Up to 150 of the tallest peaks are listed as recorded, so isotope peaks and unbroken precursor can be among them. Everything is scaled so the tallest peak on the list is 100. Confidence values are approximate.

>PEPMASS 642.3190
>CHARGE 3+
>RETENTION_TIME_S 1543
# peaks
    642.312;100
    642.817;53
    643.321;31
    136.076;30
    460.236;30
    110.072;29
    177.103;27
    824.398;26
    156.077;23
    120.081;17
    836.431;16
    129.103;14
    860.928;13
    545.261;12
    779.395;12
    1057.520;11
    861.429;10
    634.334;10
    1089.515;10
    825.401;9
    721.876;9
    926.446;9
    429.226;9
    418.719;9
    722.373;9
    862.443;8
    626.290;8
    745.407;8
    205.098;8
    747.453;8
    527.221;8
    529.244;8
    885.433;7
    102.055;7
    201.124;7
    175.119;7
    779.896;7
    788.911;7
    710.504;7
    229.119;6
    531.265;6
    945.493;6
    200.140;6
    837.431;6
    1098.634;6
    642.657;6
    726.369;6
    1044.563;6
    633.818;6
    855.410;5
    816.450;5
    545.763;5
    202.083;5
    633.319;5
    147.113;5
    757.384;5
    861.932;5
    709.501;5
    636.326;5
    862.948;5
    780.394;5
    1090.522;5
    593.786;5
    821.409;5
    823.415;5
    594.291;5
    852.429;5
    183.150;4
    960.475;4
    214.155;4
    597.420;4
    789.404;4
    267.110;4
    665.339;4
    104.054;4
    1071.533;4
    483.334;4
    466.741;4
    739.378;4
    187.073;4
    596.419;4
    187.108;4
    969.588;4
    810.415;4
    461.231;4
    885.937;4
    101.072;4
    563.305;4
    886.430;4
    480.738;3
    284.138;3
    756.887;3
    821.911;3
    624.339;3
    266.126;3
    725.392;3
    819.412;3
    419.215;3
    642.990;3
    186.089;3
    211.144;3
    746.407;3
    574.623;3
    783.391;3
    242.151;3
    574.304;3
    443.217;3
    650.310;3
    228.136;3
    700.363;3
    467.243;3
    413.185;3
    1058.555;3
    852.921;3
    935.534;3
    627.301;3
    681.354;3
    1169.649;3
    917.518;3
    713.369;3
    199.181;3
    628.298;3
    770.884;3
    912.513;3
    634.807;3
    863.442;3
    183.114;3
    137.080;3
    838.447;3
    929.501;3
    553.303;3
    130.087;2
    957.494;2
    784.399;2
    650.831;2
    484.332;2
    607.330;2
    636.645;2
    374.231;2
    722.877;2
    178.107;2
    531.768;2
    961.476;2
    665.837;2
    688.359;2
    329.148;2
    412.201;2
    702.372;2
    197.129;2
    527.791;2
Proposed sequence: GFYDLARHEPLVNEQH
How sure: near certain, 99%
Lower-ranked matches: n/a
Mods: none
Formula: C86H125N25O26
Matched intensity: 40%
Cleavages seen: 13 of 15
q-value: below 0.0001
Protein match: Uncharacterized protein (DVU_1604, Q72BN1)
Neutral mass: 1923.935 Da
Annotated peaks:
immonium Y: 136.076
immonium H: 110.072
a2: 177.103
y1: 156.077
immonium F: 120.081
y7: 836.431
y14 2+: 860.928
b9 2+: 545.261
y13 2+: 779.395
y14 2+ 13C: 861.429
b9: 1089.515
y12 2+: 721.876
y7 2+: 418.719
y12 2+ 13C: 722.373
y5: 626.290
b2: 205.098
y4: 527.221
b15 2+: 885.433
immonium E: 102.055
int. DL-CO: 201.124
y13 2+ 13C: 779.896
int. DL: 229.119
y7 13C: 837.431
b9 2+ 13C: 545.763
b13 2+ 13C: 757.384
y14 2+ 13C2: 861.932
y13 2+ 13C2: 780.394
b9 13C: 1090.522
b10 2+: 593.786
b14 2+: 821.409
b7: 823.415
b10 2+ 13C: 594.291
int. PL-CO: 183.150
b8: 960.475
y2-NH3: 267.110
y11 2+: 665.339
y6: 739.378
b15 2+ 13C: 885.937
immonium Q: 101.072
b8 2+: 480.738
y2: 284.138
b13 2+: 756.887
b14 2+ 13C: 821.911
y2-H2O: 266.126
y7-NH3: 819.412
int. PL: 211.144
y3: 413.185
int. PLVNEQ: 681.354
y12-NH3 2+: 713.369
y13-NH3 2+: 770.884
immonium Y 13C: 137.080
int. PLVNE: 553.303
prec-NH3 3+: 636.645
y12 2+ 13C2: 722.877
a2 13C: 178.107
b8 13C: 961.476
y11 2+ 13C: 665.837

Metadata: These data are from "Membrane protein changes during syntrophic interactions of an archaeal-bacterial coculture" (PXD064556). The study's record names Nitratidesulfovibrio vulgaris str. Hildenborough and Methanococcus maripaludis S2. Sample details: material: whole cells; medium: CCMA medium, anaerobic, 37 °C; time: stationary phase. The sample was digested using trypsin. Recorded with HCD fragmentation (instrument: Orbitrap Exploris 480).